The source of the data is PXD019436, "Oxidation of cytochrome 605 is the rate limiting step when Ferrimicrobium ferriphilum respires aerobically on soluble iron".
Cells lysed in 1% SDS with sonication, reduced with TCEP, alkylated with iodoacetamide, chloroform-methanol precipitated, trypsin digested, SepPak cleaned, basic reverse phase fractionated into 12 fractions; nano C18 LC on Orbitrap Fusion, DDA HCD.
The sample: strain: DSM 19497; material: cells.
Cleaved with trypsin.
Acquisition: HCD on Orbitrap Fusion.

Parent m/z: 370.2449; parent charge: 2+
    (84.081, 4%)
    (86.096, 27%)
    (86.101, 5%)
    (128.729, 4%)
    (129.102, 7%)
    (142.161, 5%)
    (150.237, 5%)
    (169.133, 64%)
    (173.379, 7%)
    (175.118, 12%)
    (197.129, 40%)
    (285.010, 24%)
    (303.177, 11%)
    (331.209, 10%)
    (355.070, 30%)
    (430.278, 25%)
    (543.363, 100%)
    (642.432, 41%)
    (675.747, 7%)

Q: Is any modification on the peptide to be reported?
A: Negative.

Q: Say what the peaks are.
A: {"86.096": "Imm-L/I", "169.133": "a(2)", "175.118": "y(1)", "197.129": "b(2)", "331.209": "y(3)", "430.278": "y(4)", "543.363": "y(5)", "642.432": "y(6)"}

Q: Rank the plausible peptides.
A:
* PVIVGVR (99%)

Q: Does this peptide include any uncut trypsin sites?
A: No site was missed.

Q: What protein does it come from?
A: Uncharacterized protein (FEAC_18960, A0A0D8FVY4), residues 405 to 411.